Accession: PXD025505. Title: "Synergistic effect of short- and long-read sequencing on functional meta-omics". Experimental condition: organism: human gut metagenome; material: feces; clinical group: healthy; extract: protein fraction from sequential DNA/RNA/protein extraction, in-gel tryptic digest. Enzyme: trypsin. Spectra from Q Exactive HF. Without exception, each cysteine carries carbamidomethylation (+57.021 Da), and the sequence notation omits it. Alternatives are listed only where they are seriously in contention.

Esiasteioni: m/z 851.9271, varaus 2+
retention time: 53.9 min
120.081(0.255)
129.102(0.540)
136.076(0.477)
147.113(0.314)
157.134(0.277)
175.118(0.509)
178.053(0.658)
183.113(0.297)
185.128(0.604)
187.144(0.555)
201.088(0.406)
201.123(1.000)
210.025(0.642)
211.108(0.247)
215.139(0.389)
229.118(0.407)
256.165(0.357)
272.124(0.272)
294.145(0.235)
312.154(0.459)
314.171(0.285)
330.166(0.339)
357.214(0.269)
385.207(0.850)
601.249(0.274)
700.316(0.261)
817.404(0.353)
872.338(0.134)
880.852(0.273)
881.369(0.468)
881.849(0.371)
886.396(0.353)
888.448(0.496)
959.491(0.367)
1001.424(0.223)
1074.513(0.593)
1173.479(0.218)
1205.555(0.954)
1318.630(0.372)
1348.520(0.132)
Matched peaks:
147.113,y1
817.404,y8
888.448,y9
959.491,y10
1074.513,y11
1205.555,y12
1318.630,y13
185.128,b2
256.165,b3
385.207,b4
129.102,y1-H2O
157.134,a2
357.214,a4
272.124,int(AAE)
314.171,int(AEI)
Sequences that fit:
- LAAEIMDAANNTGNAVK (secure)
Modifications: none
Elemental formula: C70H119N21O26S
Theoretical neutral mass: 1701.8356 Da
Explained intensity: 42%
Bond coverage: 9 of 16
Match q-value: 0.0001
Order not shown by the fragments: L1-A2, N10-V16